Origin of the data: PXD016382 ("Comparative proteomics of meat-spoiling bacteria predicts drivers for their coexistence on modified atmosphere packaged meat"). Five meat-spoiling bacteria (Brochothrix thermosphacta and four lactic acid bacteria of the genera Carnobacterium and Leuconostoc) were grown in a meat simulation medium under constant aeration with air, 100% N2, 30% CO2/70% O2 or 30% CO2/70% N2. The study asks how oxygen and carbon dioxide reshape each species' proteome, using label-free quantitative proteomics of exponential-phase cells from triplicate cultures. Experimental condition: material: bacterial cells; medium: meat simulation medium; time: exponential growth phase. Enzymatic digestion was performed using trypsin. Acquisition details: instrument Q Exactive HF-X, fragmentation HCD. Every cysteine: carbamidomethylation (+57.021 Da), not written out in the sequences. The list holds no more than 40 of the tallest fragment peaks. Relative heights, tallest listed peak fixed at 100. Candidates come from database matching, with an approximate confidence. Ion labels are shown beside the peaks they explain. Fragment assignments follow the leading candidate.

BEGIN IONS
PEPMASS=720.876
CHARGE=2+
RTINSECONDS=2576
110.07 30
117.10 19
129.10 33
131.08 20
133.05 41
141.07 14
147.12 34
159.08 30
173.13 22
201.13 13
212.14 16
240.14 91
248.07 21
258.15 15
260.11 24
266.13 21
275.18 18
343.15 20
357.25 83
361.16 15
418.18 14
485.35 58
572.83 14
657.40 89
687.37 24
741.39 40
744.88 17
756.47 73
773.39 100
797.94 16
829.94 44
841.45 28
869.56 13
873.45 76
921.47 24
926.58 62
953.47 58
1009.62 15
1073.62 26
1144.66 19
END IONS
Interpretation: none found
Neutral mass: 1439.737 Da